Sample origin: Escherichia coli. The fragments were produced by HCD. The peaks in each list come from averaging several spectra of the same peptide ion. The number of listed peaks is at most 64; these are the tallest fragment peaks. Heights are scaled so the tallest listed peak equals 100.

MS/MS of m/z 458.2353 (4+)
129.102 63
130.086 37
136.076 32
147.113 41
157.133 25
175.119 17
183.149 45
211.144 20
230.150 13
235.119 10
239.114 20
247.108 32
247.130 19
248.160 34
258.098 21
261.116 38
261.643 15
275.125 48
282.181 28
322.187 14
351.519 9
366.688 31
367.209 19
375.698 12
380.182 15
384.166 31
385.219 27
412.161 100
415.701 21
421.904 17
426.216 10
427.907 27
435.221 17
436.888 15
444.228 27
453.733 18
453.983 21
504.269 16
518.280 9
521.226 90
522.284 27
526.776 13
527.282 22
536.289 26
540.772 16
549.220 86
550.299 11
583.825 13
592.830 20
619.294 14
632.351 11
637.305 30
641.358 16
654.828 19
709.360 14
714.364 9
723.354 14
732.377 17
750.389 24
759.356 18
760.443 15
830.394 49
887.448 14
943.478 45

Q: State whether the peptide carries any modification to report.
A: Yes, record cyclisation to pyroglutamate on Q1.

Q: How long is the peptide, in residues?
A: Length: 15 residues.

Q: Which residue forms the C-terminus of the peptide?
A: That is lysine (K).

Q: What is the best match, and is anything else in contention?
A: Q(pyro)YHHPLAIHLDHHTK
Confidence: 0.99

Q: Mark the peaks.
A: 147.113: y1, 248.160: y2, 385.219: y3, 522.284: y4, 261.643: y4++, 637.305: y5, 750.389: y6, 375.698: y6++, 887.448: y7, 444.228: y7++, 536.289: y9++, 592.830: y10++, 641.358: y11++, 427.907: y11+++, 412.161: b3, 549.220: b4, 759.356: b6, 380.182: b6++, 830.394: b7, 415.701: b7++, 943.478: b8, 540.772: b9++, 654.828: b11++, 436.888: b11+++, 723.354: b12++, 129.102: y1-H2O, 130.086: y1-NH3, 230.150: y2-H2O, 367.209: y3-H2O, 504.269: y4-H2O, 619.294: y5-H2O, 732.377: y6-H2O, 435.221: y7-H2O++, 527.282: y9-H2O++, 583.825: y10-H2O++, 632.351: y11-H2O++, 247.108: a2, 384.166: a3, 521.226: a4, 453.733: precursor-H2O++++, 453.983: precursor-NH3++++, 183.149: PL-CO internal, 211.144: PL internal, 235.119: HP internal, 239.114: HT internal, 247.130: HH-CO internal, 275.125: HH internal, 282.181: PLA internal, 322.187: AIH internal, 136.076: immonium Y